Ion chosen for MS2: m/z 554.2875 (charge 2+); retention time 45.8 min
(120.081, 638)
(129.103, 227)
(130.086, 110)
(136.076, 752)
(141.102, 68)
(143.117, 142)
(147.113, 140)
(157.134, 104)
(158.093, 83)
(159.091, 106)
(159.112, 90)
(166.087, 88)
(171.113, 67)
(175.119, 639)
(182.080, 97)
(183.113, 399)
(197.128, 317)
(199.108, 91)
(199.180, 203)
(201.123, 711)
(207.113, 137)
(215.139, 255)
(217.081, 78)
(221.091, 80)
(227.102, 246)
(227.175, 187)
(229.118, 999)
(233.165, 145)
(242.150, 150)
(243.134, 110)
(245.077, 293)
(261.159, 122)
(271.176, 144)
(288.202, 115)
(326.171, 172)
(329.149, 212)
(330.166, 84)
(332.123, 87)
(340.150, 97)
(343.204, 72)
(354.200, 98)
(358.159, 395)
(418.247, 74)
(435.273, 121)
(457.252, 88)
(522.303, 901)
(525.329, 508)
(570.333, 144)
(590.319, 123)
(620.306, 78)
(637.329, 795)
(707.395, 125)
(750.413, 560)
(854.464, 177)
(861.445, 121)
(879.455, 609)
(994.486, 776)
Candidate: IDEIDSFLR
Conf.: 0.99
Alternatives: none close
PTMs: none | Formula: C49H78N12O17 | Theoretical neutral mass: 1106.5608 Da | Mass error: -0.3 ppm | Intensity explained: 61% | Source protein: Outer mitochondrial transmembrane helix translocase (Atad1, Q9D5T0) | Residues: 191-199 | Termini: one end was not made by the enzyme | Residues whose order the peaks leave open: none
Peak annotations: immonium F 120.081, y1-NH3 158.093, y1 175.119, a2 201.123, int EI-CO 215.139, int DE-CO 217.081, b2 229.118, int FL-CO 233.165, int EI 243.134, int DE 245.077, int FL 261.159, y2-NH3 271.176, y2 288.202, a3 330.166, b3-H2O 340.150, b3 358.159, y3-NH3 418.247, y3 435.273, y4 522.303, y5-NH3 620.306, y5 637.329, y6 750.413, y7-H2O 861.445, y7 879.455, y8 994.486

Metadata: The sample originates from Mus musculus. Sample details: material: kidney mitochondrial membranes; genotype: Ndufs4 knockout (-/-); health: Leigh syndrome model; time: age 4-5 weeks. The digestion used trypsin. The instrument in this experiment was Q Exactive HF; ions were fragmented by HCD.